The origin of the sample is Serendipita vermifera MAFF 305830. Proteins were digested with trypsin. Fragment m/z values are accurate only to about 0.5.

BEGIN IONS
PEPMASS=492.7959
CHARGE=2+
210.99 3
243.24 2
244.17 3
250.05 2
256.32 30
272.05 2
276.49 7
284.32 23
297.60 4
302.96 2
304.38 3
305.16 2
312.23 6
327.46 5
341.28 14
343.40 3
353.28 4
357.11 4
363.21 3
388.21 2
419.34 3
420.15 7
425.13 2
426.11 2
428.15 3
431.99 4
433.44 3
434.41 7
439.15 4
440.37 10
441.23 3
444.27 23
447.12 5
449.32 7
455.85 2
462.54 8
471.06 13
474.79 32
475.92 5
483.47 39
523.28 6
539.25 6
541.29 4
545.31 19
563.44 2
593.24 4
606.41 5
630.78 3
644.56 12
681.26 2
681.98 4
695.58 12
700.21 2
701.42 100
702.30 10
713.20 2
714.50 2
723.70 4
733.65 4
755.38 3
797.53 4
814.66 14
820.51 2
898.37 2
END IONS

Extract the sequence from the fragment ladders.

Neutral mass 983.577 Da (precursor m/z 492.7959, 2+).

y ladder from the C-terminus, baseline water + proton = 19.018:
y(n) 343.40: +324.38 = a gap, left open
y(n) 444.27: +100.87 = T
y(n) 545.31: +101.04 = T
y(n) 644.56: +99.25 = V
y(n) 701.42: +56.86 = G
y(n) 814.66: +113.24 = L/I
Gap between the last y ion and the whole peptide (MH+): 169.92 = L/I with the terminal +57.02

From a start of one proton (1.007), the b ions read from the N-terminal end:
b2 284.32: +283.31 = a gap that fits P + W (order open)
b3 341.28: +56.96 = G
b4 440.37: +99.09 = V
b5 541.29: +100.92 = T

What the steps support is [Carbamidomethyl]-LLGVTT[gap 324.38]; they leave the rest open. L = Leu or Ile.

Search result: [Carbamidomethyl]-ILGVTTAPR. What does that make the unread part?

The gap of 324.38 is APR, calculated 324.191.
Calculated mass 983.576 Da; observed 983.577 Da.

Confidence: very likely
Assigned peaks: a2 (256.32), b2 (284.32), b3 (341.28), y3 (343.40), b4 (440.37), b4 iso1 (441.23), y4 (444.27), p-18^2 (483.47), b5 (541.29), y5 (545.31), y6 (644.56), b7-18 (695.58), y7 (701.42), y7 iso1 (702.30), y8-17 (797.53), y8 (814.66)